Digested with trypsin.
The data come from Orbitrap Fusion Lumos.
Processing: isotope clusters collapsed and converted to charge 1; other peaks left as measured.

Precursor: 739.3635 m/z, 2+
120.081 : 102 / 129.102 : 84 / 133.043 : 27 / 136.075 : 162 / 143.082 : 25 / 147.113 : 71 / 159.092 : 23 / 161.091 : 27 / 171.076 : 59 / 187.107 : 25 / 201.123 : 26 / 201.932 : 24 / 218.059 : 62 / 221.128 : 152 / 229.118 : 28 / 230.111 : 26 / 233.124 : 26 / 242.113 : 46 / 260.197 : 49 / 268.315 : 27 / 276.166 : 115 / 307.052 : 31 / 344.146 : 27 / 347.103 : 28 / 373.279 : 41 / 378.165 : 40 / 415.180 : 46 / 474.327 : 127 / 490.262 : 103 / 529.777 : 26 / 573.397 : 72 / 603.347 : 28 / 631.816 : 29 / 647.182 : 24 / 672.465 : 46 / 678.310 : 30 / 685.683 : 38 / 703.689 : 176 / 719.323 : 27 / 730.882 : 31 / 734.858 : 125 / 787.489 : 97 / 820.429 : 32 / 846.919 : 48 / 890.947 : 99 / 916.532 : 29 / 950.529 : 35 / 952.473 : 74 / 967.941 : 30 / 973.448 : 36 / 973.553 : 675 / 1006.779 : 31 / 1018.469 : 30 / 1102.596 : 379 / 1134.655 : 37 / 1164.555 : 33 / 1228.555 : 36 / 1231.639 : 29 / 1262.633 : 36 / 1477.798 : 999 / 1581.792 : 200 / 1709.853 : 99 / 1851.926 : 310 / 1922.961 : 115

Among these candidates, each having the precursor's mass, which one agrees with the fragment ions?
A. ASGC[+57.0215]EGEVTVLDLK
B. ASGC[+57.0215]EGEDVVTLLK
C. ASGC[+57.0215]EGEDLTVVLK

Option B. Series b and y, matched ions: 8 for A, 12 for B and 9 for C.

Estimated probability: 99%
Fragment assignments:
  129.10 y1-H2O
  133.04 C(cam) immonium
  147.11 y1
  260.20 y2
  344.15 internal EDV
  347.10 internal GC[+57.0215]E
  373.28 y3
  474.33 y4
  573.40 y5
  631.82 y11²⁺
  672.47 y6
  787.49 y7
  916.53 y8
  973.55 y9
  1102.60 y10
  1262.63 y11